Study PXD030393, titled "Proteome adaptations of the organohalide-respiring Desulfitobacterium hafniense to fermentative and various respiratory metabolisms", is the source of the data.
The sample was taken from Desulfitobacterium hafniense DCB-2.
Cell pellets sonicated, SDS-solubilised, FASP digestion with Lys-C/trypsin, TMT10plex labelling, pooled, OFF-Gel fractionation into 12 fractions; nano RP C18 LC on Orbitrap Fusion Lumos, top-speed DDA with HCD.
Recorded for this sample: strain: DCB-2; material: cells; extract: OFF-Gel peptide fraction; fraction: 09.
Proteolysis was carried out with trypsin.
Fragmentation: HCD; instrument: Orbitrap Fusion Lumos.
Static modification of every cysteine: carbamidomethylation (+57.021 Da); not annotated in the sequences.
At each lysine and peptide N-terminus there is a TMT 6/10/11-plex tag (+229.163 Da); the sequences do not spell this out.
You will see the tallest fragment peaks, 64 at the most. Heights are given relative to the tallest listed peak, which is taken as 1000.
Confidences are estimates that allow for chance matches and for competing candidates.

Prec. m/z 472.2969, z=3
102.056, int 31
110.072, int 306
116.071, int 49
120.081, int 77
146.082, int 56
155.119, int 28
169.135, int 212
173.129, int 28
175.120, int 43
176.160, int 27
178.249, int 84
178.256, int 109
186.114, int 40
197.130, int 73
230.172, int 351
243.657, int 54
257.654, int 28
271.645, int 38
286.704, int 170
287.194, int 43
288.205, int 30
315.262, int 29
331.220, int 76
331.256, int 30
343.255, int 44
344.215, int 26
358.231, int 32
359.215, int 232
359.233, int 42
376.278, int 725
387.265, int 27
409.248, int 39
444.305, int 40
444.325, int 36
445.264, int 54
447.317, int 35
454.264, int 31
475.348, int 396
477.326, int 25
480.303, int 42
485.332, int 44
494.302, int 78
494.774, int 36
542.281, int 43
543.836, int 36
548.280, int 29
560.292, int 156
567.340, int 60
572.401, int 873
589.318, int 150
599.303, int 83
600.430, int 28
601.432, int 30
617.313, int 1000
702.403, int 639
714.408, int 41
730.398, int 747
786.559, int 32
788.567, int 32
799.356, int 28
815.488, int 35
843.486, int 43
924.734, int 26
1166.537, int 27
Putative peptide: GGESGLIPVK
Confidence in the match: near certain
Next best: nothing close
Mods: only the fixed ones
Molecular formula: C58[13C]8H113N13[15N]2O18
Calculated mass: 1413.8597 Da
Error: +6.5 ppm
Matched intensity: 72%
Cleavages seen: 8 of 9
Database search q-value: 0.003
Organism: Desulfitobacterium hafniense
Neutral mass: 1413.869 Da
Assignments: 102.056 is Imm-E | 169.135 is internal PV-28 | 197.130 is internal PV | 230.172 is tag ion | 286.704 is y3^2+ | 287.194 is b1 | 344.215 is b2 | 376.278 is y1 | 445.264 is a3 | 475.348 is y2 | 542.281 is b4-18 | 560.292 is b4 | 572.401 is y3 | 589.318 is a5 | 599.303 is b5-18 | 617.313 is b5 | 702.403 is a6 | 730.398 is b6 | 815.488 is a7 | 843.486 is b7